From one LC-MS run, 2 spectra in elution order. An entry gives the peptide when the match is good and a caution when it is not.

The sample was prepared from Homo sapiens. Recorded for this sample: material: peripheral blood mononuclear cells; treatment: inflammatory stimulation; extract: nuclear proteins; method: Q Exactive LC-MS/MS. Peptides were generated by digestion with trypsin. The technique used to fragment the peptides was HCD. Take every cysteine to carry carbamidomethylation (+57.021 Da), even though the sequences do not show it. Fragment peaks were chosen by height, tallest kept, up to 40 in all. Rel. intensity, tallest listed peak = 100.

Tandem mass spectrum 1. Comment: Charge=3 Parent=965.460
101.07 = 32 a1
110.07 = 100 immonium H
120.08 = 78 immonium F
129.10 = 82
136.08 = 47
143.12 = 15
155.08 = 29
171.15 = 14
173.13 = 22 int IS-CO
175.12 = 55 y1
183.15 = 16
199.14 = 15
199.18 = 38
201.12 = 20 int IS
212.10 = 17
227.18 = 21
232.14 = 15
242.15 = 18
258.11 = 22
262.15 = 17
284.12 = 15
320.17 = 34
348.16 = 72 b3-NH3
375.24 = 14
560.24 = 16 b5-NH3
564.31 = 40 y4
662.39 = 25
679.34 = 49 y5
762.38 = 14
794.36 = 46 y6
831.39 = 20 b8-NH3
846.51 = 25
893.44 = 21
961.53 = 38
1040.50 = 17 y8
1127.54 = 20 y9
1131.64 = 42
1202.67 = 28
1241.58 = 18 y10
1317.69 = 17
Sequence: QVHPDTGISSKAMGIMNSFVN(deam)DIFER (prob. 90%)

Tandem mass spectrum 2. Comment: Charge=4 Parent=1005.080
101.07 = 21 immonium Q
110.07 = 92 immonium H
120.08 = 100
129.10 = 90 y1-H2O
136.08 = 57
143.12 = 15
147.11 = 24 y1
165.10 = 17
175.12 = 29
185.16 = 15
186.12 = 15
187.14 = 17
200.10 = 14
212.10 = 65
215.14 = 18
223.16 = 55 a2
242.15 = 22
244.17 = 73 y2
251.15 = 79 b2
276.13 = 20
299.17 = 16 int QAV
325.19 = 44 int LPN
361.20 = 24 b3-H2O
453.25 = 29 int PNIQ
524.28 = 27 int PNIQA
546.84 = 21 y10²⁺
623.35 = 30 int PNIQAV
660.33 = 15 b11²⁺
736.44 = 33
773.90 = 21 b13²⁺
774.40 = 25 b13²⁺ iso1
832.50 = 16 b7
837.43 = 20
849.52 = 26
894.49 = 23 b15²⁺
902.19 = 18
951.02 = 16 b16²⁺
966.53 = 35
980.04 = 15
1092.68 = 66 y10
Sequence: HLQLAIRNDEELNKLLGKVTIAQ(deam)GGVLPNIQAVLLPK (prob. 60%) / HLQLAIRNDEELNKLLGKVTIAQGGVLPNIQAVLLPK with an M+1 precursor (prob. 25%)